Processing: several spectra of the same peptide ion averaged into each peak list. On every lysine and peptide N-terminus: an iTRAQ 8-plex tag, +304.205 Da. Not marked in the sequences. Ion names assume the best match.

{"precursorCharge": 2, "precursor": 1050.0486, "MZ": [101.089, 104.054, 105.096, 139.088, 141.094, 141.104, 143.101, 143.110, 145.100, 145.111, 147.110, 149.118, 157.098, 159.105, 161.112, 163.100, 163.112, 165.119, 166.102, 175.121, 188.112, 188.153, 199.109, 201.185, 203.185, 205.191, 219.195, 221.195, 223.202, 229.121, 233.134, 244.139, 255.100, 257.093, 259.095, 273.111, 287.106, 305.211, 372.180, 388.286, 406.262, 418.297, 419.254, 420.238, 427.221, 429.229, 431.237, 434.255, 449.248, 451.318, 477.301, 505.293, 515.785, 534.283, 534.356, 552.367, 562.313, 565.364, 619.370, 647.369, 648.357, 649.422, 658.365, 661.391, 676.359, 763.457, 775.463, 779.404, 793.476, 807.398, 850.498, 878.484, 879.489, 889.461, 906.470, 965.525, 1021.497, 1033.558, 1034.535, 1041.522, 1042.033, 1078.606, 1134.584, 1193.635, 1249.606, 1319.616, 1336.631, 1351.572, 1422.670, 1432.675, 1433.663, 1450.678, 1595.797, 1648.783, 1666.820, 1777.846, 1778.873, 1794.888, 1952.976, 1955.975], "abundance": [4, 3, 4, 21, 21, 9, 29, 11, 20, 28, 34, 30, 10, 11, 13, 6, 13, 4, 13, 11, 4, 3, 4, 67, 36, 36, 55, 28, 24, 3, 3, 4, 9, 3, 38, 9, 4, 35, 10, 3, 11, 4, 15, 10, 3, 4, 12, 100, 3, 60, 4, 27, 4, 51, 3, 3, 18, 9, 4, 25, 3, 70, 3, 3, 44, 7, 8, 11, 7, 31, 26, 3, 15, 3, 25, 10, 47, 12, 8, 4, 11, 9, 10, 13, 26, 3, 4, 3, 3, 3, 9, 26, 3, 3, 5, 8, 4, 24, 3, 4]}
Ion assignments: 451.318: y(1) +K, 552.367: y(2) +T, 649.422: y(3) +P, 763.457: y(4) +N, 850.498: y(5) +S, 965.525: y(6) +D, 1078.606: y(7) +L, 1193.635: y(8) +D, 434.255: b(1) +E, 505.293: b(2) +A, 562.313: b(3) +G, 676.359: b(4) +N, 807.398: b(5) +M, 906.470: b(6) +V, 1021.497: b(7) +D, 1134.584: b(8) +L, 1249.606: b(9) +D, 1336.631: b(10) +S, 1450.678: b(11) +N, 1648.783: b(13) +PT, 534.356: y(2)-H2O, 1319.616: b(10)-NH3, 1432.675: b(11)-H2O, 1433.663: b(11)-NH3, 406.262: a(1), 477.301: a(2), 648.357: a(4), 779.404: a(5), 878.484: a(6), 1422.670: a(11), 104.054: immonium M, 305.211: intact tag
Match: EAGNMVDLDSNPTK
Match confidence: near certain, 99%
Elemental formula: C74[13C]14H147N23[15N]2O31S | Theoretical neutral mass: 2098.0826 Da | Matched intensity: 42% | Backbone bonds with an ion: 13 of 13 | From protein: Potassium-transporting ATPase ATP-binding subunit (kdpB, P03960) | Protein positions: 544-557 | Protein's organism: Escherichia coli | Residues the ladder does not order: none

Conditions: This sample is of Escherichia coli origin. The spectra were recorded with HCD fragmentation.